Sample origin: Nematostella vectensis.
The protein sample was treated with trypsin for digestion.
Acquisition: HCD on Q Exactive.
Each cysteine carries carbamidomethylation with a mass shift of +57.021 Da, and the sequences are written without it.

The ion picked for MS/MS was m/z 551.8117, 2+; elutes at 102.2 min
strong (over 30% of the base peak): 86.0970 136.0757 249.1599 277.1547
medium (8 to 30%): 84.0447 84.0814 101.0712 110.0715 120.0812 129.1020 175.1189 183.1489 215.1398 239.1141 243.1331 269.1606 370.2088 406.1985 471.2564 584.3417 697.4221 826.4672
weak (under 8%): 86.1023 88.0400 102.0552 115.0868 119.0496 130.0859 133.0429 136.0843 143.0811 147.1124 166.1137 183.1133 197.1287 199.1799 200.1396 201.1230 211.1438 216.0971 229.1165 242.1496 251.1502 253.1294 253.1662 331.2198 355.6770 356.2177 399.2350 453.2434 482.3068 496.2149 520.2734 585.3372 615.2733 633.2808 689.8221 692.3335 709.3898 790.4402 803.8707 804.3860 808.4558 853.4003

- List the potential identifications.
  1. YLEIITTHL	99%

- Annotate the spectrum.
  y2 at 269.16, y3 at 370.21, y4 at 471.26, y5 at 584.34, y6 at 697.42, y7 at 826.47, b2 at 277.15, b3 at 406.20, y2-H2O at 251.15, y4-H2O at 453.24, y7-H2O at 808.46, a2 at 249.16, int(IT-H2O) at 197.13, int(IT) at 215.14, int(TH) at 239.11, int(LE) at 243.13, int(LEI) at 356.22, imm. E-H2O at 84.04, imm. L/I at 86.10, imm. E at 102.06, imm. H at 110.07, imm. Y at 136.08

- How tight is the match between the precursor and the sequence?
  The mass error is +1.7 ppm, as the calculated m/z is 551.8108.